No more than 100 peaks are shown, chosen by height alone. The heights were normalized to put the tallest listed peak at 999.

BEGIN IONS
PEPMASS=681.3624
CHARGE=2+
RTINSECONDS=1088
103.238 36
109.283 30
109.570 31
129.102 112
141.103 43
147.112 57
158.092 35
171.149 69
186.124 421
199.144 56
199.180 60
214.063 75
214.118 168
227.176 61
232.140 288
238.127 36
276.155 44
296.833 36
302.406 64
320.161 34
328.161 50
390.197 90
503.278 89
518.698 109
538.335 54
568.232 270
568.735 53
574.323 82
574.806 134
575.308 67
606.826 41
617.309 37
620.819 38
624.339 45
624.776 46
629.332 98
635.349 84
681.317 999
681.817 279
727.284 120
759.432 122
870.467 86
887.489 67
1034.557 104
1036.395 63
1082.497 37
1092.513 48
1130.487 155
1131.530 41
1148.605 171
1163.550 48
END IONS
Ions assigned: y1 +K at 147.112, y2 +E at 276.155, y3 +N at 390.197, y4 +I at 503.278, y5 +A at 574.323, y6 +K[+57.0215] at 759.432, y7 +Q at 887.489, y8 +F at 1034.557, y9 +N at 1148.605, y9++ at 574.806, y10++ +V at 624.339, b2 +NV at 214.118, b3 +N at 328.161, y1-H2O at 129.102, y7-NH3 at 870.467, a2 at 186.124, y9++ isotope at 575.308
Hits:
1. NVNFQK[+57.0215]AINEK	90%
PTMs: carbamidomethylation on K6
Molecular formula: C59H96N18O19
Bond coverage: 10 of 10
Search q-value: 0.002
Observed mass: 1360.710 Da
Order not shown by the fragments: none

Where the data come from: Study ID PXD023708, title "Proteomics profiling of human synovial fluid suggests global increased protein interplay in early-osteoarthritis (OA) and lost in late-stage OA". This sample is of Homo sapiens origin. Conditions of this sample: material: synovial fluid; clinical group: knee osteoarthritis. Digestion protease: trypsin. The instrument was Q Exactive HF-X, and the fragmentation method was HCD.